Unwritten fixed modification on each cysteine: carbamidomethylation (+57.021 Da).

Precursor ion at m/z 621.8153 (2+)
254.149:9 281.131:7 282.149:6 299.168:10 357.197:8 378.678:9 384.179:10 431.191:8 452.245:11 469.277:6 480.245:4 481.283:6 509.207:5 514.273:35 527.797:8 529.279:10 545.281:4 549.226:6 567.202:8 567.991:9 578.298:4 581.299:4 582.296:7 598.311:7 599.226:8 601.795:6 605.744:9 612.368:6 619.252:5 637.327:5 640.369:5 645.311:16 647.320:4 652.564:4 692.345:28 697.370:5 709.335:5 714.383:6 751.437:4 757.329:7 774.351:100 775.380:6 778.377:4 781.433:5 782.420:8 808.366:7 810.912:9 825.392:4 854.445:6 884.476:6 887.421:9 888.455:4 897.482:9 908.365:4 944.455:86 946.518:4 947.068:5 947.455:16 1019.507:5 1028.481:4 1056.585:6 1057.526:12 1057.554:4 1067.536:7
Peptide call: NAIGIEMPNQR
Match confidence: 0.99
PTMs: none | Molecular formula: C51H87N17O17S | Mass error: -2.1 ppm | Matched intensity: 49% | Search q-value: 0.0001 | Organism: Caulobacter vibrioides | Observed mass: 1241.616 Da | Residues whose order the peaks leave open: N1-A2, G4-I5, P8-R11
Peak identities: 282.149: b3-NH3, 299.168: b3, 378.678: y6-H2O++, 431.191: internal GIEM, 452.245: b5-NH3, 469.277: b5, 514.273: y4, 529.279: y9++, 581.299: b6-NH3, 598.311: b6, 645.311: y5, 757.329: y6-NH3, 774.351: y6, 944.455: y8, 1057.554: y9

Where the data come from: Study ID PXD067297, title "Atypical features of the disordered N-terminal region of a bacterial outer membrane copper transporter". In terms of species, the sample is from Caulobacter vibrioides NA1000. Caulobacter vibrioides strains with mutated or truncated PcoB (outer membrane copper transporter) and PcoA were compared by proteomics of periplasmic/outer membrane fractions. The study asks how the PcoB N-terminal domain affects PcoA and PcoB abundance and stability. Sample conditions: strain: NA1000; medium: PYE. Proteins were proteolysed with trypsin. Instrument for these spectra: timsTOF Pro.